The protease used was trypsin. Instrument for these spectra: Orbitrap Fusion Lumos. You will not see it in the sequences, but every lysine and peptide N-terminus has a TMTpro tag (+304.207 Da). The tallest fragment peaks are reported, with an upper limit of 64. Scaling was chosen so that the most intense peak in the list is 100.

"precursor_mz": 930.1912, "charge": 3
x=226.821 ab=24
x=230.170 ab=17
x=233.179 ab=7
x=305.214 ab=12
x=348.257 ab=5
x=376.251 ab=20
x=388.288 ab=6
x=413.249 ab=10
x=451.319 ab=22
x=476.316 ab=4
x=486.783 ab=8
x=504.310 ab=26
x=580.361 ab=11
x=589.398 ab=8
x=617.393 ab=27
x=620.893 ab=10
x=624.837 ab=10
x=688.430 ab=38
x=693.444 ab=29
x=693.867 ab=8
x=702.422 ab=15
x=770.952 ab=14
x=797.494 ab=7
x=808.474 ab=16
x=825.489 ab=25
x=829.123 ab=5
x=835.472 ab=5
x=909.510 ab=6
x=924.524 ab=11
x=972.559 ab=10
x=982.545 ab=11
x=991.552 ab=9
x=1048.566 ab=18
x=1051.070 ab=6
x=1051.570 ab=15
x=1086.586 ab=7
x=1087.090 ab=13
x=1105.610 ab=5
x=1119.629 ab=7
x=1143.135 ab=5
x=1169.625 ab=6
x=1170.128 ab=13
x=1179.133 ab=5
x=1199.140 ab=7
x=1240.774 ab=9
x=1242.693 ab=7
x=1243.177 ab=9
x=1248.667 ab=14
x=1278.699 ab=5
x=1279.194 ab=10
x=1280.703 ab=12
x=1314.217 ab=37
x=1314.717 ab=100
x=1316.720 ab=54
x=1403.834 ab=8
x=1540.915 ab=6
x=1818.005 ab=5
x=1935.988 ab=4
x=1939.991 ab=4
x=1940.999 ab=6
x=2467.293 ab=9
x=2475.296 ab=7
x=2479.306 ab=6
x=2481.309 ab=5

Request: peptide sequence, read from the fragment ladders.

The precursor at m/z 930.1912 with charge 3+ has a neutral mass of 2787.552 Da.

The y-ion series, read from the C-terminus, with a start of 19.018 (water plus a proton):
y1 451.319: +432.301 = K(+304.21)
y2 580.361: +129.042 = E
y3 693.444: +113.083 = L/I
y4 808.474: +115.030 = D
y5 1240.774: +432.300 = K(+304.21)
y6 1403.834: +163.060 = Y
From the final y ion to the whole peptide (MH+): 1384.73 = unidentified residues

Reading the b ions from the N-terminus, with a proton (1.007) as the start:
b1 376.251: +375.244 = A with the terminal +304.21
b2 504.310: +128.059 = Q
b3 617.393: +113.083 = L/I
b4 688.430: +71.037 = A
b5 825.489: +137.059 = H
b6 972.559: +147.070 = F
b7 1119.629: +147.070 = F
b8 1248.667: +129.038 = E

Across the two ladders, b 1248.667 to the complement of y 1403.834: 137.07 = H

Answer: the peptide is AQIAHFFEHYKDLEK, with calculated mass 2787.553 Da. The ladders do not distinguish L from I.

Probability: 99%
Assigned peaks: {"688.430": "b4", "693.444": "y3", "617.393": "b3", "504.310": "b2", "825.489": "b5", "451.319": "y1", "376.251": "b1", "1048.566": "b12^2+", "808.474": "y4", "1051.570": "y11^2+ isotope", "702.422": "y6^2+", "770.952": "y7^2+", "1248.667": "b8", "1087.090": "y12^2+ isotope", "1170.128": "b14^2+ isotope", "305.214": "whole tag", "580.361": "y2", "982.545": "y10^2+", "413.249": "b5^2+", "972.559": "b6", "620.893": "y5^2+", "624.837": "b8^2+", "1240.774": "y5", "1403.834": "y6", "589.398": "a3", "486.783": "b6^2+", "1086.586": "y12^2+", "1119.629": "b7", "797.494": "a5", "1051.070": "y11^2+", "1169.625": "b14^2+", "835.472": "y8^2+", "348.257": "a1", "1143.135": "y13^2+", "476.316": "a2"}